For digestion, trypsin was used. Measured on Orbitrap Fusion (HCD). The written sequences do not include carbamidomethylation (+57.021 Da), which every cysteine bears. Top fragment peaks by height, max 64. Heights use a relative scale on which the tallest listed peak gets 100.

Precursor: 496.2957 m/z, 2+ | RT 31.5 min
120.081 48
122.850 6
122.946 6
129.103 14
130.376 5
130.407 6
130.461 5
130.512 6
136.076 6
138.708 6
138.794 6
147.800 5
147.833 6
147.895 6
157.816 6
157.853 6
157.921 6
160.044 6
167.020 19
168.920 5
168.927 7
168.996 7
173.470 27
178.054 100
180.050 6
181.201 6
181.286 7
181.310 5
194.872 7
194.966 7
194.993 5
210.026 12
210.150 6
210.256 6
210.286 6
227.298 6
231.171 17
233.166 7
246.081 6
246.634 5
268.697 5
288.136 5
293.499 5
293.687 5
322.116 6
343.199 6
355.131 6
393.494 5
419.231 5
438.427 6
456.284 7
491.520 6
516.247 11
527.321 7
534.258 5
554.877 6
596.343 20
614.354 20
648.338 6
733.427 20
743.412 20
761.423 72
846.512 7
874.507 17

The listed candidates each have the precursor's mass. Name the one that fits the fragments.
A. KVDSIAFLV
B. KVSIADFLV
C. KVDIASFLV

Answer: C, KVDIASFLV.

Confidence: confident, 99%
Peak assignments: 231.17 y2 +LV; 343.20 b3 +KVD; 456.28 b4 +I; 527.32 b5 +A; 614.35 b6 +S; 761.42 b7 +F; 874.51 b8 +L; 596.34 b6-H2O; 743.41 b7-H2O; 733.43 a7; 846.51 a8; 419.23 int. IASF; 120.08 imm(F)